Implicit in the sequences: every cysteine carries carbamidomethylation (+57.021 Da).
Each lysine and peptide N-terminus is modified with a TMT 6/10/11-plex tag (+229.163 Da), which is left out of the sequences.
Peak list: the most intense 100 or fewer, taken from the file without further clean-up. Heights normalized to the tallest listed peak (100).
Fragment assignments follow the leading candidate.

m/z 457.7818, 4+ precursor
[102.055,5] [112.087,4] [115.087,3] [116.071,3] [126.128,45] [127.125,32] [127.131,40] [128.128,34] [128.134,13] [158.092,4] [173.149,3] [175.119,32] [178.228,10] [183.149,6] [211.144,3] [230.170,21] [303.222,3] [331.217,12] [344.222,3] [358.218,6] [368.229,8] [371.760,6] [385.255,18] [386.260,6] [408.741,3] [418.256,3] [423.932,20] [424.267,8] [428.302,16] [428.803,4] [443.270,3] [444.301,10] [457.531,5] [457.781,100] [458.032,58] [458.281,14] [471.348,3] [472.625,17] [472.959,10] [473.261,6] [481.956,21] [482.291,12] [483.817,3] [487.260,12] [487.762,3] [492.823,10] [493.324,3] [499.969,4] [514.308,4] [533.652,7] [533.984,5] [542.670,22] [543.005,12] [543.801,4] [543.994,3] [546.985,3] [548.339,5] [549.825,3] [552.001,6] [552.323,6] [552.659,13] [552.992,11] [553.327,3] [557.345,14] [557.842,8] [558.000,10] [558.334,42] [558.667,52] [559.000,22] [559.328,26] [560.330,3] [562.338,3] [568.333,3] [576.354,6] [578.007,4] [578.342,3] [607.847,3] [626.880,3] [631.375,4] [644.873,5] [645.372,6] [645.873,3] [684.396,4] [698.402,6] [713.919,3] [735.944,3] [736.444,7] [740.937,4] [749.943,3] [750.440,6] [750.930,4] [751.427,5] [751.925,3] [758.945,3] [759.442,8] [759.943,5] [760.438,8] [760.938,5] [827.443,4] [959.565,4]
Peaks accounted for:
E immonium: 102.055
R-17 immonium: 112.087
reporter ion: 126.128
reporter ion: 127.125
reporter ion: 127.131
reporter ion: 128.128
reporter ion: 128.134
y1-17: 158.092
y1: 175.119
int PI-28: 183.149
int PI: 211.144
cleaved tag: 230.170
a1: 303.222
b1: 331.217
b4^2: 358.218
y3-17: 368.229
y4^2: 371.760
y3: 385.255
y3 M+1: 386.260
y8^3: 423.932
y8^3 M+1: 424.267
y5^2: 428.302
y5^2 M+1: 428.803
b2: 444.301
p^4: 457.781
p^4 M+1: 458.032
p^4 M+2: 458.281
int LK: 471.348
b8^3: 481.956
b8^3 M+1: 482.291
y6-18^2: 483.817
b6^2: 487.260
b6^2 M+1: 487.762
y6^2: 492.823
y6^2 M+1: 493.324
y10^3: 499.969
b9^3: 514.308
b7^2: 543.801
y7-18^2: 548.339
b10^3: 552.001
y7^2: 557.345
y7^2 M+1: 557.842
b3: 559.328
b3 M+1: 560.330
y8-17^2: 626.880
y9-17^2: 684.396
b4-17: 698.402
b8-17^2: 713.919
y10-17^2: 740.937
b5-17: 827.443
Peptide call: TLDREELKPIR
Conf.: almost certain, 99%
Close rivals: nothing close
Chemical formula: C75[13C]8H144N20[15N]2O23 | Bond coverage: 10 of 10 | Protein: Carnitine O-palmitoyltransferase 1, liver isoform (Cpt1a, P32198) | Measured neutral mass: 1827.098 Da

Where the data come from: Biological source: Rattus norvegicus. Peptides were produced with trypsin as the protease. Instrument used: Q Exactive. Fragmentation used: HCD.